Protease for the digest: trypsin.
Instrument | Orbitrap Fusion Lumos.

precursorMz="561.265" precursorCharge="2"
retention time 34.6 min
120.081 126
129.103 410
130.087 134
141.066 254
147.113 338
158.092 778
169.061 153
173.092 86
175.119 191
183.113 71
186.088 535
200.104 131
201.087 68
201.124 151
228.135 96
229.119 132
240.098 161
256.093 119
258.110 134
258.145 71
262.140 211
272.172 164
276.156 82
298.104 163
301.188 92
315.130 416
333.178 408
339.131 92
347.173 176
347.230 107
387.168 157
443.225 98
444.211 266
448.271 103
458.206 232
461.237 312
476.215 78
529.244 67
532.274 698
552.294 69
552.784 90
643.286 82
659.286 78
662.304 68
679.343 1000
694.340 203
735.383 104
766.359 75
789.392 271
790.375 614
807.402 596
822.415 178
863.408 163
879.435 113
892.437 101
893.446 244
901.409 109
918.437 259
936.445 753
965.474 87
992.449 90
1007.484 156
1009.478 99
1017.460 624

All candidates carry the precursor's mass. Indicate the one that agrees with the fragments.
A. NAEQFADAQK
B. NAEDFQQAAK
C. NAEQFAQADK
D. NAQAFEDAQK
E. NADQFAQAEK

Option: C; peptide: NAEQFAQADK.

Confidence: firm
Annotated peaks: y1 = 147.113 | y2 = 262.140 | y3 = 333.178 | y4 = 461.237 | y5 = 532.274 | y6 = 679.343 | y7 = 807.402 | y8 = 936.445 | y9 = 1007.484 | b2 = 186.088 | b3 = 315.130 | y1-18 = 129.103 | y1-17 = 130.087 | y4-18 = 443.225 | y4-17 = 444.211 | y7-18 = 789.392 | y7-17 = 790.375 | y8-18 = 918.437 | b2-17 = 169.061 | b3-17 = 298.104 | b6-18 = 643.286 | a2 = 158.092 | int. AE-28 = 173.092 | int. AQ = 200.104 | int. AE = 201.087 | int. EQ-18 = 240.098 | int. EQ = 258.110 | int. QFA = 347.173 | int. AEQF = 476.215 | Imm-F = 120.081